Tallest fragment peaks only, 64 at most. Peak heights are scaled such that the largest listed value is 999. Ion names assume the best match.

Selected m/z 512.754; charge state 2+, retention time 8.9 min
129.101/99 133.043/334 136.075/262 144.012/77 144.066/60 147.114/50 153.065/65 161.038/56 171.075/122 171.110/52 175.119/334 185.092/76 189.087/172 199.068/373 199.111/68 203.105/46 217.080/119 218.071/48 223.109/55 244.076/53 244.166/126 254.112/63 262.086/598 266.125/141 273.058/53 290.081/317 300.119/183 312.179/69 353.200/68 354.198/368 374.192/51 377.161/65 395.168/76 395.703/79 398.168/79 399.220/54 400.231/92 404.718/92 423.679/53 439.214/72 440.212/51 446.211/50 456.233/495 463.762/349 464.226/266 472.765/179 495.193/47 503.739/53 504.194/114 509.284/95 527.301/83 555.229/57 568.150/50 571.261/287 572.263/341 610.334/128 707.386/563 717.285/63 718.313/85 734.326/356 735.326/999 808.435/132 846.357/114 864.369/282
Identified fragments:
* 147.114 = y1 +K
* 244.166 = y2 +P
* 509.284 = y4 +HQ
* 610.334 = y5 +T
* 707.386 = y6 +P
* 354.198 = y6²⁺
* 808.435 = y7 +T
* 404.718 = y7²⁺
* 217.080 = b2 +DT
* 129.101 = y1-H2O
* 199.068 = b2-H2O
* 300.119 = b3-H2O
* 189.087 = a2
* 464.226 = internal PTHQ
What it could be: {"DTTPTHQPK": "fairly high, 90%"}
PTMs: none | Calculated monoisotopic mass: 1023.4985 Da | Backbone bonds with an ion: 6 of 8 | Residues the ladder does not order: D1-T2, H6-Q7

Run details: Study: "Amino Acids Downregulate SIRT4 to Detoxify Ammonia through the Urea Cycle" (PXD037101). Organism of origin: Mus musculus. Sample details: material: liver; extract: carbamyl-lysine peptide immunoenrichment. Peptides were generated by digestion with trypsin. The measurements used Orbitrap Fusion Lumos as the mass spectrometer and HCD for fragmentation.